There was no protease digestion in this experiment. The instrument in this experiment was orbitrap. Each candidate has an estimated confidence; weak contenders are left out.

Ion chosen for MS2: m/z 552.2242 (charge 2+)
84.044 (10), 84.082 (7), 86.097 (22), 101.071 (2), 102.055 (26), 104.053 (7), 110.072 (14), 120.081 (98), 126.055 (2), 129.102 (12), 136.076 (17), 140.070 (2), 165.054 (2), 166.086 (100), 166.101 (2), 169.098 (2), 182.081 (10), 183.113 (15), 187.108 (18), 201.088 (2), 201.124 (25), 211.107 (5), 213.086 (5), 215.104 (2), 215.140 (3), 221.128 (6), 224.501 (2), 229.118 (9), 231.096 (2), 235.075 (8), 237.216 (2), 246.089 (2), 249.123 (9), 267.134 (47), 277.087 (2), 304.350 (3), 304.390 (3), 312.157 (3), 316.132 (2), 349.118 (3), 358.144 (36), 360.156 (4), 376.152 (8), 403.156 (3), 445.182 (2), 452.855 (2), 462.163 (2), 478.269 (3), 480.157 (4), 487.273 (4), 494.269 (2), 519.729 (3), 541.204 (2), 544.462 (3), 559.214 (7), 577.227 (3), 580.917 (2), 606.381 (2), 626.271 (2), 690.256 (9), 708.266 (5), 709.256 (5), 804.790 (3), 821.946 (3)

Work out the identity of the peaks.
y1 = 166.086; F immonium = 120.081; y2 = 267.134; b3-H2O = 358.144; a1 = 102.055; a2 = 201.124; E-H2O immonium = 84.044; y2-H2O = 249.123; b6-H2O = 690.256; b2 = 229.118; b3 = 376.152; int. M(+15.99)S = 235.075; M immonium = 104.053; b5-H2O = 559.214; b6 = 708.266; int. ET-H2O = 213.086; b2-H2O = 211.107; int. M(+15.99)SNM = 480.157; b5 = 577.227; b3-CH4SO = 312.157; int. M(+15.99)SN = 349.118; b4-H2O = 445.182; int. SNME = 462.163; int. ET = 231.096; int. NM = 246.089

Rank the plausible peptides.
EVM(+15.99)SNMETF, very high, 99%

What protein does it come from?
Transcription factor SOX-10 (SOX10, P56693), residues 284 to 292.

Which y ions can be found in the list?
y1 and y2.